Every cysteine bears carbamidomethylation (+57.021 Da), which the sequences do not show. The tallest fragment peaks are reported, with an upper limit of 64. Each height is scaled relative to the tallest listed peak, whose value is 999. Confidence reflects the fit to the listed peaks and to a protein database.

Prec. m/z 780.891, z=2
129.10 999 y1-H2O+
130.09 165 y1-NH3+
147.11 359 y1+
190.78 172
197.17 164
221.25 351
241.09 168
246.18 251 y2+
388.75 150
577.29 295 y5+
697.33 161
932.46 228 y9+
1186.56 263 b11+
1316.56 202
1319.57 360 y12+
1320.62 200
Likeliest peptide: KIEEEGQGISDEVK, probability 90%
Calculated mass: 1559.7679 Da
Matched intensity: 65%
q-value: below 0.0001
Protein: RNA-binding protein KhpB (kphB, A0A0H2ZPS7)
Precursor neutral mass: 1559.767 Da
Residues whose order the peaks leave open: K1-I2, G6-I9, S10-D11

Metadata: Species in the dataset: Streptococcus pneumoniae TIGR4 and Streptococcus pneumoniae D39. The proteins had been digested by trypsin. Data were collected on Q Exactive HF.